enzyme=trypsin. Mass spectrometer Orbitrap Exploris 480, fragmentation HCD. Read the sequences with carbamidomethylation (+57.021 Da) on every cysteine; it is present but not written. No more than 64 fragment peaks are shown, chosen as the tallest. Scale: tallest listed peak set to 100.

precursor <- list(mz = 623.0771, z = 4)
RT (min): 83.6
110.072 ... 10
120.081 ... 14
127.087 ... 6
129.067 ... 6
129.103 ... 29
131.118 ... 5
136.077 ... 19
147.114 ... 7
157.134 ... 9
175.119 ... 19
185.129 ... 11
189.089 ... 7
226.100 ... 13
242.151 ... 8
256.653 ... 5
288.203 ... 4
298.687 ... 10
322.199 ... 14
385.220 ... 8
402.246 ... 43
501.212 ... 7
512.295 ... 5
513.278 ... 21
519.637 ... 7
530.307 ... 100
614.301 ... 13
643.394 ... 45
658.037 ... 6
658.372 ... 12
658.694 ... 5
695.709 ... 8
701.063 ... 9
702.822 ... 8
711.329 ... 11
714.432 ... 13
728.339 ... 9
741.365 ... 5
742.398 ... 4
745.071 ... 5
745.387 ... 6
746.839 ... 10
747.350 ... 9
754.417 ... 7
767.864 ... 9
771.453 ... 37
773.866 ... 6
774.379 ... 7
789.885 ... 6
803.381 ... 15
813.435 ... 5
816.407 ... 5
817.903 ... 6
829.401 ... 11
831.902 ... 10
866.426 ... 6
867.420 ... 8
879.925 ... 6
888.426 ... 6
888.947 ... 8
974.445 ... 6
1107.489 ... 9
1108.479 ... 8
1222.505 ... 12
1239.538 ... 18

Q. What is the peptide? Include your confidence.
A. SEFHLNTYDDKALALGALQNIR
Probability correct: 99%
Alternative assignments: nothing close

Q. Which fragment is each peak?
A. 175.12 is y_1 | 288.20 is y_2 | 402.25 is y_3 | 530.31 is y_4 | 643.39 is y_5 | 322.20 is y_5²⁺ | 714.43 is y_6 | 771.45 is y_7 | 501.21 is b_4 | 614.30 is b_5 | 728.34 is b_6 | 1107.49 is b_9 | 1222.51 is b_10 | 711.33 is b_12²⁺ | 767.86 is b_13²⁺ | 803.38 is b_14²⁺ | 888.43 is b_16²⁺ | 385.22 is y_3-NH3 | 512.30 is y_4-H2O | 513.28 is y_4-NH3 | 754.42 is y_7-NH3 | 974.45 is b_8-H2O | 879.93 is b_16-NH3²⁺ | 189.09 is a_2 | 129.07 is int. GA | 157.13 is int. AL-CO | 185.13 is int. AL | 242.15 is int. LQ | 110.07 is imm. H | 120.08 is imm. F | 136.08 is imm. Y

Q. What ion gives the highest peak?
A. The annotation at m/z 530.307 is y_4, which stands for the last 4 residues (QNIR), charge 1+.

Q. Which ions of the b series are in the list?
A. b4, b5, b6, b9, b10, b12, b13, b14 and b16.

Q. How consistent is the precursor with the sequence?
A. The calculated value is m/z 623.0750, and the resulting error is +3.3 ppm.

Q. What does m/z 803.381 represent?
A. At m/z 803.381 the ion is b_14²⁺, which denotes the first 14 residues (SEFHLNTYDDKALA), charge 2+.